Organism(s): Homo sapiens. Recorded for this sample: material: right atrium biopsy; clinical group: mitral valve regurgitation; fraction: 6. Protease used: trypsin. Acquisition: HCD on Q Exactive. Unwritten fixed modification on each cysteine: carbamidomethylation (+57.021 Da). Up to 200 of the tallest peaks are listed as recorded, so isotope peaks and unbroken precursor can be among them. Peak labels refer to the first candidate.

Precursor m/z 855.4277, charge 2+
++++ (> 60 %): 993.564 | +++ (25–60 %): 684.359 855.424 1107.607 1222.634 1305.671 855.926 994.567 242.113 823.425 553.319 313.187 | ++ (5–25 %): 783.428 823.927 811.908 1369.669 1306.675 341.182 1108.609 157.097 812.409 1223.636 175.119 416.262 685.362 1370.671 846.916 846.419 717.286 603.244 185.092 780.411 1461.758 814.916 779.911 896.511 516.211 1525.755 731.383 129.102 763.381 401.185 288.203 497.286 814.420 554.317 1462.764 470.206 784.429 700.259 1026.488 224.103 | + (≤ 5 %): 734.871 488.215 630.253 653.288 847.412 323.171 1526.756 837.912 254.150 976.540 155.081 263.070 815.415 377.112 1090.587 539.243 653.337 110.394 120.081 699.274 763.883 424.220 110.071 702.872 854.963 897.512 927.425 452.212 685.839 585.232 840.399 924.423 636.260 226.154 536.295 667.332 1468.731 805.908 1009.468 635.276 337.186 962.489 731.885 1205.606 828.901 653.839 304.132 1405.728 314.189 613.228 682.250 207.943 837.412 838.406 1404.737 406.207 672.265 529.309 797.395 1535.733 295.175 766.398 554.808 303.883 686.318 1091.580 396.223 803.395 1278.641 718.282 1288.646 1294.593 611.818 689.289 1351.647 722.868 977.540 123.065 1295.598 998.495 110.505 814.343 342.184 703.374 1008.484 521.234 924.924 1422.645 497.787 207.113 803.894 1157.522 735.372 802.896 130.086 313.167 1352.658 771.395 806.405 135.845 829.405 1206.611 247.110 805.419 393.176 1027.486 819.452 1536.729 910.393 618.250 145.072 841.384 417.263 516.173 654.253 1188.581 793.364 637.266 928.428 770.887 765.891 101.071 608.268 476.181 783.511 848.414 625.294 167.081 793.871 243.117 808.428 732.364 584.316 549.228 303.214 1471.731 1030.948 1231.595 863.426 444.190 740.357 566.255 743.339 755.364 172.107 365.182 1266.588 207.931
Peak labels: [(175.119, "y1 +R"), (288.203, "y2 +L"), (416.262, "y3 +Q"), (553.319, "y4 +H"), (684.359, "y5 +M"), (783.428, "y6 +V"), (896.511, "y7 +L"), (993.564, "y8 +P"), (497.286, "y8^2"), (1107.607, "y9 +N"), (1222.634, "y10 +D"), (611.818, "y10^2"), (1369.669, "y11 +M[+15.9949]"), (1468.731, "y12 +V"), (734.871, "y12^2"), (1525.755, "y13 +G"), (763.381, "y13^2"), (811.908, "y14^2 +P"), (185.092, "b2 +SP"), (242.113, "b3 +G"), (341.182, "b4 +V"), (488.215, "b5 +M[+15.9949]"), (603.244, "b6 +D"), (717.286, "b7 +N"), (814.343, "b8 +P"), (927.425, "b9 +L"), (1026.488, "b10 +V"), (1157.522, "b11 +M"), (1294.593, "b12 +H"), (1422.645, "b13 +Q"), (1535.733, "b14 +L"), (536.295, "y4-17"), (667.332, "y5-17"), (766.398, "y6-17"), (976.540, "y8-17"), (1090.587, "y9-17"), (1205.606, "y10-17"), (1305.671, "y11-64"), (1351.647, "y11-18"), (1404.737, "y12-64"), (702.872, "y12-64^2"), (1461.758, "y13-64"), (731.383, "y13-64^2"), (779.911, "y14-64^2"), (803.395, "y14-17^2"), (167.081, "b2-18"), (224.103, "b3-18"), (323.171, "b4-18"), (424.220, "b5-64"), (470.206, "b5-18"), (539.243, "b6-64"), (585.232, "b6-18"), (653.288, "b7-64"), (699.274, "b7-18"), (700.259, "b7-17"), (863.426, "b9-64"), (910.393, "b9-17"), (962.489, "b10-64"), (1008.484, "b10-18"), (1009.468, "b10-17"), (1471.731, "b14-64"), (157.097, "a2"), (313.187, "a4"), (689.289, "a7"), (998.495, "a10"), (1266.588, "a12"), (823.425, "precursor-64^2"), (846.419, "precursor-18^2"), (855.424, "precursor^2"), (155.081, "internal-PG"), (247.110, "internal-VM[+15.9949]"), (254.150, "internal-PGV"), (263.070, "internal-M[+15.9949]D"), (304.132, "internal-GVM[+15.9949]"), (377.112, "internal-M[+15.9949]DN"), (401.185, "internal-PGVM[+15.9949]"), (476.181, "internal-VM[+15.9949]DN"), (516.211, "internal-PGVM[+15.9949]D"), (630.253, "internal-PGVM[+15.9949]DN"), (101.071, "imm. Q"), (110.071, "imm. H"), (243.117, "b3 M+1"), (314.189, "a4 M+1"), (342.184, "b4 M+1"), (417.263, "y3 M+1"), (497.787, "y8^2 M+1"), (685.362, "y5 M+1"), (703.374, "y12-64^2 M+1"), (718.282, "b7 M+1"), (731.885, "y13-64^2 M+1"), (735.372, "y12^2 M+1"), (763.883, "y13^2 M+1"), (780.411, "y14-64^2 M+1"), (784.429, "y6 M+1"), (803.894, "y14-17^2 M+1"), (812.409, "y14^2 M+1"), (823.927, "precursor-64^2 M+1"), (846.916, "precursor-18^2 M+1"), (847.412, "precursor-18^2 M+2"), (855.926, "precursor^2 M+1"), (897.512, "y7 M+1"), (928.428, "b9 M+1"), (977.540, "y8-17 M+1"), (994.567, "y8 M+1"), (1027.486, "b10 M+1"), (1108.609, "y9 M+1"), (1206.611, "y10-17 M+1"), (1223.636, "y10 M+1"), (1295.598, "b12 M+1"), (1306.675, "y11-64 M+1"), (1352.658, "y11-18 M+1"), (1370.671, "y11 M+1"), (1405.728, "y12-64 M+1"), (1462.764, "y13-64 M+1"), (1526.756, "y13 M+1"), (1536.729, "b14 M+1")]
Peptide call: SPGVM[+15.9949]DNPLVMHQLR, 99%
PTMs: oxidation on M5
Formula: C72H120N22O22S2
Calculated monoisotopic mass: 1708.8389 Da
Bonds covered: 14 of 14
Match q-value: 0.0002
From protein: Myosin-7 (MYH7, P12883)
Organism: Homo sapiens
Observed mass: 1708.841 Da